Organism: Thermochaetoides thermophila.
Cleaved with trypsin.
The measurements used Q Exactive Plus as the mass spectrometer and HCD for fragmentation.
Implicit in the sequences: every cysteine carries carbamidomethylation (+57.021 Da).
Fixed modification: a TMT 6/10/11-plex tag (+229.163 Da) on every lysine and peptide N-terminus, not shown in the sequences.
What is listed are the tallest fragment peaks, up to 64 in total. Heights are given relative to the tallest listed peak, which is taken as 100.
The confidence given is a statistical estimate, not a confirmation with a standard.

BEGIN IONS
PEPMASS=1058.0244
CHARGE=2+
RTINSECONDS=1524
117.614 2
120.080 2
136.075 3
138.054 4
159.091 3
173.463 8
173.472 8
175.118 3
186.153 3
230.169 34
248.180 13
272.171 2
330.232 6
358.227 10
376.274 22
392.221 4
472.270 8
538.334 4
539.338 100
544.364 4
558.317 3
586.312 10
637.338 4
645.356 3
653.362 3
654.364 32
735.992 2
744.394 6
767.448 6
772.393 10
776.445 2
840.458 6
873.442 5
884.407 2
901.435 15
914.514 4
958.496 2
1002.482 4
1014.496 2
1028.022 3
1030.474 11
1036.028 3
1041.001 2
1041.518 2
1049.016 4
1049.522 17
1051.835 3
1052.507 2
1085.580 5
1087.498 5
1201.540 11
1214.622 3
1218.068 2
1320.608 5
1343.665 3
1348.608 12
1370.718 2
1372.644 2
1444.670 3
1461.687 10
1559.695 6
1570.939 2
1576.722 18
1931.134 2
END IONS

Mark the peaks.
{"y1": 376.274, "y2": 539.338, "y3": 654.364, "y4": 767.448, "y5": 914.514, "y7": 1085.580, "y8": 1214.622, "y9": 1343.665, "b1": 358.227, "b2": 472.270, "b3": 586.312, "b4": 772.393, "b5": 901.435, "b6": 1030.474, "b7": 1087.498, "b8": 1201.540, "b9": 1348.608, "b10": 1461.687, "b11": 1576.722, "y3-NH3": 637.338, "b5-NH3": 884.407, "b10-NH3": 1444.670, "b11-NH3": 1559.695, "a1": 330.232, "a3": 558.317, "a4": 744.394, "a5": 873.442, "a6": 1002.482, "a9": 1320.608, "parent-H2O²⁺": 1049.016, "parent-NH3²⁺": 1049.522, "imm(F)": 120.080, "imm(Y)": 136.075, "imm(W)": 159.091, "intact tag": 230.169}

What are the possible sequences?
QNNWEEGNFIN[Deamidated]YK 99%

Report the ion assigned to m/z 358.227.
m/z 358.227 corresponds to b1, i.e. the first residue (Q), charge 1+.

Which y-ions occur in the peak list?
y1, y2, y3, y4, y5, y7, y8 and y9.

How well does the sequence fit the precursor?
m/z calculated: 1058.0310. Resulting error: -6.2 ppm.

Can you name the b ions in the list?
b1, b2, b3, b4, b5, b6, b7, b8, b9, b10 and b11.